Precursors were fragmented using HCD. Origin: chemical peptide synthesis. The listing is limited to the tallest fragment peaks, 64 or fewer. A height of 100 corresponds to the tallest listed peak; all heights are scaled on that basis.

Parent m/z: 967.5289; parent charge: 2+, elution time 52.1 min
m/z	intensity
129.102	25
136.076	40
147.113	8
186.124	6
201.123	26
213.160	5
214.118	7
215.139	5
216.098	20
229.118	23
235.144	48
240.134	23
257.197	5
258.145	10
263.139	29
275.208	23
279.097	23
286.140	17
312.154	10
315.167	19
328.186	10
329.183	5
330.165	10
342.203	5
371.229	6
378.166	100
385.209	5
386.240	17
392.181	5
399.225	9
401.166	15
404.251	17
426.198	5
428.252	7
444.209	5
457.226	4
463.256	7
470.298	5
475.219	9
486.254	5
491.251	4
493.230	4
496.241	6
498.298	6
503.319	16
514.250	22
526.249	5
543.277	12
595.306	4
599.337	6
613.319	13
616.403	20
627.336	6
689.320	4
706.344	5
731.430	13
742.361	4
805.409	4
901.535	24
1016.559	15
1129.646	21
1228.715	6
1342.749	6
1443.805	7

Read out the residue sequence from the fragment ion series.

The neutral mass is 1933.043 Da for the 2+ precursor at m/z 967.5289.

y series, read from the C-terminus, beginning at water plus a proton (19.018):
y1 147.113: +128.095 = K
y2 275.208: +128.095 = K
y3 404.251: +129.043 = E
y4 503.319: +99.068 = V
y5 616.403: +113.084 = L/I
y6 731.430: +115.027 = D
y8 901.535: +170.105 = possibly A + V, or G + L/I (order not shown)
y9 1016.559: +115.024 = D
y10 1129.646: +113.087 = L/I
y11 1228.715: +99.069 = V
y12 1342.749: +114.034 = N
y13 1443.805: +101.056 = T
Final y -> MH+: 490.25 = an open gap

Reading from the N-terminal end, the b series starts at a proton (1.007):
b2 263.139: +262.132 = possibly V + Y (order not shown)
b3 378.166: +115.027 = D
b4 491.251: +113.085 = L/I
b6 706.344: +215.093 = possibly N + T, or Q + S (order not shown)
b7 805.409: +99.065 = V

These steps get as far as (262.132 Da)DLTNVLD(170.105 Da)DLVEKK, leaving the gaps open. Each L may be isoleucine.

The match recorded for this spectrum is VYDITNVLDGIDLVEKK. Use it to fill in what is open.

VY accounts for the 262.132 gap (calc. 262.132).
GI accounts for the 170.105 gap (calc. 170.106).
Calculated mass 1933.041 Da; observed 1933.043 Da.

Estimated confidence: 99%
Interpreted peaks:
ion	m/z
y1+	147.113
y2+	275.208
y3+	404.251
y4+	503.319
y5+	616.403
y6+	731.430
y8+	901.535
y9+	1016.559
y10+	1129.646
y11+	1228.715
y12+	1342.749
y13+	1443.805
b2+	263.139
b3+	378.166
b4+	491.251
b6+	706.344
b7+	805.409
y1-H2O+	129.102
y2-H2O+	257.197
y3-H2O+	386.240
b6-NH3+	689.320
a2+	235.144
a4+	463.256
internal NV-CO	186.124
internal DI-CO	201.123
internal VL	213.160
internal NV	214.118
internal IT	215.139
internal TN	216.098
internal DI	229.118
internal EK-H2O	240.134
internal EK	258.145
internal YD	279.097
internal LDG	286.140
internal DIT-H2O	312.154
internal TNV	315.167
internal VLD	328.186
internal ITN	329.183
internal DIT	330.165
internal IDL	342.203
internal VLDG	385.209
internal YDI	392.181
internal LDGI	399.225
internal DGID	401.166
internal ITNV	428.252
internal DITN	444.209
internal DLVE	457.226
internal LVEK	470.298
internal YDIT	493.230
imm(Y)	136.076